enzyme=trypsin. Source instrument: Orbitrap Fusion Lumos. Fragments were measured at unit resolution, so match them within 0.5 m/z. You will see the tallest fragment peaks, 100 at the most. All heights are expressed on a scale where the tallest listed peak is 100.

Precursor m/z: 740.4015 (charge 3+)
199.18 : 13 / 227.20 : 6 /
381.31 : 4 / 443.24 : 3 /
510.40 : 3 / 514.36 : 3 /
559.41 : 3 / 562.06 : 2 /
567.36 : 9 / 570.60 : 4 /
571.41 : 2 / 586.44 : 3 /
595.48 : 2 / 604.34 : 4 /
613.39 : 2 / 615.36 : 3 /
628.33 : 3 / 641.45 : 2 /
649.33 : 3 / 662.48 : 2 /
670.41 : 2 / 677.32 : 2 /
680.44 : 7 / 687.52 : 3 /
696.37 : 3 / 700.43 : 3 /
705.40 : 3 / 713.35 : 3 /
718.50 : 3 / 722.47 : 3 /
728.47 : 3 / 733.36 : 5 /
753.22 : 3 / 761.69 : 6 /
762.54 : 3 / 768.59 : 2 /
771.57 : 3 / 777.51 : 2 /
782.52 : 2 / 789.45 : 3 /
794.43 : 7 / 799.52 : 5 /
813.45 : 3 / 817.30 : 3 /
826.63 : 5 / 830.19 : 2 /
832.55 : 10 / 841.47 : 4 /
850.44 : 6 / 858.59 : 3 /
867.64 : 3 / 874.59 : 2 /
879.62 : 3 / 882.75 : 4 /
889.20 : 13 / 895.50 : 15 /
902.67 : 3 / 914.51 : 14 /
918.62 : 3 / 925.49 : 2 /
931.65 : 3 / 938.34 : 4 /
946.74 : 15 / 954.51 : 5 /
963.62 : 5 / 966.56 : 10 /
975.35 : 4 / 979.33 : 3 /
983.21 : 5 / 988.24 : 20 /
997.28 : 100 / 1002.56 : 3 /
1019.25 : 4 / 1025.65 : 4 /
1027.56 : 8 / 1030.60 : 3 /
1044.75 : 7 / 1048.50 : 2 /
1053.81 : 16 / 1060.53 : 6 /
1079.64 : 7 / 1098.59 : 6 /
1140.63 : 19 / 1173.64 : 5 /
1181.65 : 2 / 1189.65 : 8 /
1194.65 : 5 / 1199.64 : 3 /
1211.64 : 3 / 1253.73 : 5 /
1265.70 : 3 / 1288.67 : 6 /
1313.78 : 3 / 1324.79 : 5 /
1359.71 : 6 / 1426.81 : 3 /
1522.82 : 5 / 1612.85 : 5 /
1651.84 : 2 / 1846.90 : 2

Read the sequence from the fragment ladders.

A neutral mass of 2218.183 Da follows from the precursor at m/z 740.4015 with charge 3+.

The y-ion series, read from the C-terminus, with a start of 19.018 (water plus a proton):
y 381.31: +362.29 = an open gap
y 510.40: +129.09 = E
y 567.36: +56.96 = G
y 680.44: +113.08 = L/I
y 794.43: +113.99 = N
y 895.50: +101.07 = T
y 966.56: +71.06 = A
y 1079.64: +113.08 = L/I
y 1194.65: +115.01 = D
y 1265.70: +71.05 = A
Subtracting the last y ion from MH+: 953.49 = an open gap

With a proton (1.007) as the starting point, the b ladder from the N-terminus reads:
b2 227.20: +226.19 = a gap, perhaps E + P, or L/I + L/I
b4 443.24: +216.04 = a gap, perhaps D + T, or E + S
b 841.47: +398.23 = an open gap
b 1025.65: +184.18 = a gap, perhaps A + L/I, or P + S
b 1140.63: +114.98 = D
b 1253.73: +113.10 = L/I
b 1324.79: +71.06 = A

Between the cleavages of b 841.47 and y 1265.70, by the precursor mass: 113.03 = L/I

The steps fix (226.19 Da)(216.04 Da)(398.23 Da)LADLATNLGE(362.29 Da), where a mass stands for residues that they leave open. Leu and Ile weigh the same, so both are written L.

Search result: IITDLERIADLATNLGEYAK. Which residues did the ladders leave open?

226.19: II, 226.168 by calculation
216.04: TD, 216.075 by calculation
398.23: LER, 398.228 by calculation
362.29: YAK, 362.195 by calculation
Whole peptide: calculated 2218.185 Da, measured 2218.183.

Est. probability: 0.99
Peak assignments: 199.18 = a(2) | 227.20 = b(2) | 381.31 = y(3) | 443.24 = b(4) | 510.40 = y(4) | 567.36 = y(5) | 680.44 = y(6) | 794.43 = y(7) | 832.55 = y(15) 2+ | 841.47 = b(7) | 889.20 = y(16) 2+ | 895.50 = y(8) | 946.74 = y(17) 2+ | 966.56 = y(9) | 988.24 = y(18)-H2O 2+ | 997.28 = y(18) 2+ | 1025.65 = b(9) | 1053.81 = y(19) 2+ | 1079.64 = y(10) | 1140.63 = b(10) | 1194.65 = y(11) | 1253.73 = b(11) | 1265.70 = y(12) | 1324.79 = b(12) | 1522.82 = b(14)-NH3